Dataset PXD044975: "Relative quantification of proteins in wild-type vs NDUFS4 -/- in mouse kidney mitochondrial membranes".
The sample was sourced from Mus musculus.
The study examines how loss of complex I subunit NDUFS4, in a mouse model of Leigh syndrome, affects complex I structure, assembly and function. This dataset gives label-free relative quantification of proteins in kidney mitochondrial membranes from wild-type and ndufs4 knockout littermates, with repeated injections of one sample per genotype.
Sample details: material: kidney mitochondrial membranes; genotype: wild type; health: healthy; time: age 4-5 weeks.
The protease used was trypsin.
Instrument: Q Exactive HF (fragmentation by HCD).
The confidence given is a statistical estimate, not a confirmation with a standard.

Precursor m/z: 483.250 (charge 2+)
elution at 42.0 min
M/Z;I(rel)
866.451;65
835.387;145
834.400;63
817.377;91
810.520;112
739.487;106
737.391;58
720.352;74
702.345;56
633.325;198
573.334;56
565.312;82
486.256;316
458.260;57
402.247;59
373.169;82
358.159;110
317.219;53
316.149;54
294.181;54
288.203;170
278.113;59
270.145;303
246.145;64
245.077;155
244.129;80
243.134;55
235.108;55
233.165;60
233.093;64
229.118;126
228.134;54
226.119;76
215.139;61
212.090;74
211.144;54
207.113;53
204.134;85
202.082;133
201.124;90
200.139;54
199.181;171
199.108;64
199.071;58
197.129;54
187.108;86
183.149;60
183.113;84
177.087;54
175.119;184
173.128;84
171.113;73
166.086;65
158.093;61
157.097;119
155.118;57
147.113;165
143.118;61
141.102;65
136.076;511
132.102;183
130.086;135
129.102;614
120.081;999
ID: KN(deam)ELFSNL (confidence 98%)
Modifications: deamidation on N2
Molecular formula: C43H68N10O15
Theoretical neutral mass: 964.4866 Da
Bonds covered: 6 of 7
Neutral mass: 964.485 Da
Peaks accounted for: immonium F 120.081; y(1) 132.102; b(2)-H2O 226.119; y(2)-H2O 228.134; y(2)-NH3 229.118; b(2) 244.129; y(2) 246.145; y(3)-NH3 316.149; internal N(deam)EL 358.159; b(3) 373.169; a(4) 458.260; b(4) 486.256; b(5) 633.325; b(6)-H2O 702.345; b(6) 720.352; b(7)-NH3 817.377; b(7) 834.400